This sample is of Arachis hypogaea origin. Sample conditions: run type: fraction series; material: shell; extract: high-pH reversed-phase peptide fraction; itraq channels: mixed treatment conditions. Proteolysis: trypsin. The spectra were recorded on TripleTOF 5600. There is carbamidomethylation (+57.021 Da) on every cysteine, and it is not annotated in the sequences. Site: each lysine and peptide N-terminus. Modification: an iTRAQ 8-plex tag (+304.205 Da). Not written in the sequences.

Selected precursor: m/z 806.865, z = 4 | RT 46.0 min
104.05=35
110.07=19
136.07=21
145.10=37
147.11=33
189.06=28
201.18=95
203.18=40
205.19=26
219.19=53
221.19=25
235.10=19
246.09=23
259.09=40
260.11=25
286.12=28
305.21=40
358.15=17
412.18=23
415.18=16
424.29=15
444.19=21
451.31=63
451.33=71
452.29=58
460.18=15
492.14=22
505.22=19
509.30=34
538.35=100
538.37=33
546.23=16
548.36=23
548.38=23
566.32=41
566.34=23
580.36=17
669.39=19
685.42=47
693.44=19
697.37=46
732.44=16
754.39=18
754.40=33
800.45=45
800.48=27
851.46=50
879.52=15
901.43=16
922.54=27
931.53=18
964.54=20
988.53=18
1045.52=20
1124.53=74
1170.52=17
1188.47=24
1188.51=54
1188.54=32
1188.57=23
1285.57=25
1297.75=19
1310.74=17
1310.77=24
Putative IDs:
1. FGGMGM[Oxidation]GDDPMGAMGAMGGMGGMDFSK - 0.98
Mods: oxidation on M6; Formula: C119[13C]14H210N34[15N]2O42S7; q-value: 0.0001; Precursor neutral mass: 3223.431 Da
Marked peaks: y1 = 451.33 | y2 = 538.35 | y3 = 685.42 | y4 = 800.45 | y6 = 988.53 | y7 = 1045.52 | b1 = 452.29 | b2 = 509.30 | b3 = 566.32 | b4 = 697.37 | b5 = 754.39 | b6 = 901.43 | b9 = 1188.51 | b10 = 1285.57 | a1 = 424.29 | int(MGA) = 260.11 | tag ion = 305.21